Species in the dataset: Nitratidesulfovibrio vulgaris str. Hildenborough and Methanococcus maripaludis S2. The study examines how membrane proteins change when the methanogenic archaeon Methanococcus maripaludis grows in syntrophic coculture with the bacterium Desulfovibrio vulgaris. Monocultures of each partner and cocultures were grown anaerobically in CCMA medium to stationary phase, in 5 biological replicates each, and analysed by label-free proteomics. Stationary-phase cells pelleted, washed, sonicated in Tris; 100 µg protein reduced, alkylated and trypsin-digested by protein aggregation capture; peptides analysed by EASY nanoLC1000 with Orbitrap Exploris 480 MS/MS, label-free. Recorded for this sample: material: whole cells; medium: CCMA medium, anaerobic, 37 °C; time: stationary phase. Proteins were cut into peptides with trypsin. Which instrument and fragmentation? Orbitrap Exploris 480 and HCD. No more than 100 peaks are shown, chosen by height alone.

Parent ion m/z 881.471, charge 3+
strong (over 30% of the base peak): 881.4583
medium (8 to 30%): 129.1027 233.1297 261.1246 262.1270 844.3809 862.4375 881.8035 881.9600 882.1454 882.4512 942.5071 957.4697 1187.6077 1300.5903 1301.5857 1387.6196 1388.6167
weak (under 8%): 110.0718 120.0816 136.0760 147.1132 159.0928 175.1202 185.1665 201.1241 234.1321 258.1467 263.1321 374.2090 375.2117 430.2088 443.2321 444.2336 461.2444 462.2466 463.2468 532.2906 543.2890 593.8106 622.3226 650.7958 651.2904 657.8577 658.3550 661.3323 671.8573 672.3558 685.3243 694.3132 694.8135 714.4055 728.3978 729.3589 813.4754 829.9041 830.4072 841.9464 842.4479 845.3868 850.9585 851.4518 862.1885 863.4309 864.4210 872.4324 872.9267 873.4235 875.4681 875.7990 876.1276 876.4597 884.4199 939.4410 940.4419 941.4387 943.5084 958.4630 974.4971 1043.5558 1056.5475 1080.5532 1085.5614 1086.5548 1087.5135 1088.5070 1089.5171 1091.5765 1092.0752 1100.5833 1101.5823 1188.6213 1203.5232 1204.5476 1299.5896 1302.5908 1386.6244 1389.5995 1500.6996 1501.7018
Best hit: RGTDLGEDLKTGVLSGTPLAEAWQK
Probability correct: 99%
Modified residues: none | Elemental formula: C115H188N32O39 | Monoisotopic mass: 2641.3711 Da | Explained intensity: 26% | Backbone bonds with an ion: 17 of 24 | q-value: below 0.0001 | Observed mass: 2641.391 Da
Assigned peaks: y1-H2O 129.1027 | b8 844.3809 | b9 957.4697 | y8 942.5071 | y11 1187.6077 | precursor-H2O 3+ 875.4681 | y3 461.2444 | precursor-H2O 3+ iso1 875.7990 | y11 iso1 1188.6213 | y8 iso1 943.5084 | y10 1100.5833 | precursor-H2O 3+ iso2 876.1276 | b4 430.2088 | b17 2+ 850.9585 | y1 147.1132 | b10 1085.5614 | b9-NH3 940.4419 | b8 iso1 845.3868 | y2-NH3 258.1467 | y4 532.2906 | b12 2+ 622.3226 | b11 2+ 593.8106 | b14 2+ 728.3978 | b13 2+ 671.8573 | imm W 159.0928 | b22 2+ iso1 1092.0752 | y3-NH3 444.2336 | b7 729.3589 | y10 iso1 1101.5823 | precursor-H2O 3+ iso3 876.4597 | b17-H2O 2+ iso1 842.4479 | b17-H2O 2+ 841.9464 | b22 2+ 1091.5765 | b5 543.2890 | y9 1043.5558 | b9-H2O 939.4410 | b13 2+ iso1 672.3558 | y5 661.3323